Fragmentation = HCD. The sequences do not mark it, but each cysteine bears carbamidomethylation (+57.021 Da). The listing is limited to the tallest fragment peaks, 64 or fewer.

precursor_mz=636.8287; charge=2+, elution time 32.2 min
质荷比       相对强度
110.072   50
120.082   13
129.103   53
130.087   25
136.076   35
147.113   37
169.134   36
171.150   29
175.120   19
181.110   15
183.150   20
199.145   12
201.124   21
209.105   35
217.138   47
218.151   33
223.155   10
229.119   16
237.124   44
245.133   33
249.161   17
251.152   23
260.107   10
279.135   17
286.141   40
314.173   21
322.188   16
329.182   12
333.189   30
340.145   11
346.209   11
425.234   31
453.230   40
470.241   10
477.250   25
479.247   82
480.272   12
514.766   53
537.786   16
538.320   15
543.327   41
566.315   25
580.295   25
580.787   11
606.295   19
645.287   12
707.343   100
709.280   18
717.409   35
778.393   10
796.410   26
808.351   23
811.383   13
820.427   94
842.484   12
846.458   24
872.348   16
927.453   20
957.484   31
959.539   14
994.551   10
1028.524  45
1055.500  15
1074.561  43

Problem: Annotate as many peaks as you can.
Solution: {"147.11": "y1", "218.15": "y2", "346.21": "y3", "477.25": "y4", "606.30": "y5", "707.34": "y6", "820.43": "y7", "957.48": "y8", "479.25": "y8^2+", "1028.52": "y9", "514.77": "y9^2+", "245.13": "b2", "453.23": "b4", "566.32": "b5", "796.41": "b7", "927.45": "b8", "1055.50": "b9", "129.10": "y1-H2O", "130.09": "y1-NH3", "201.12": "y2-NH3", "329.18": "y3-NH3", "470.24": "y8-H2O^2+", "778.39": "b7-H2O", "217.14": "a2", "425.23": "a4", "538.32": "a5", "181.11": "internal AH-CO", "209.11": "internal AH", "223.16": "internal HL-CO", "251.15": "internal HL", "260.11": "internal MQ", "322.19": "internal AHL", "340.15": "internal MAH", "110.07": "immonium H"}

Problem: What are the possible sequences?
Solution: LMAHLTEMQAK
How sure: 99%

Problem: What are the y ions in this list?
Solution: y1, y2, y3, y4, y5, y6, y7, y8 and y9.

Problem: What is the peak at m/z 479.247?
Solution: m/z: 479.247 | Ion: y8^2+ | Description: the last 8 residues (HLTEMQAK), charge 2+

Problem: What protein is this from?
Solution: Leupaxin (LPXN, O60711), residues 96 to 106.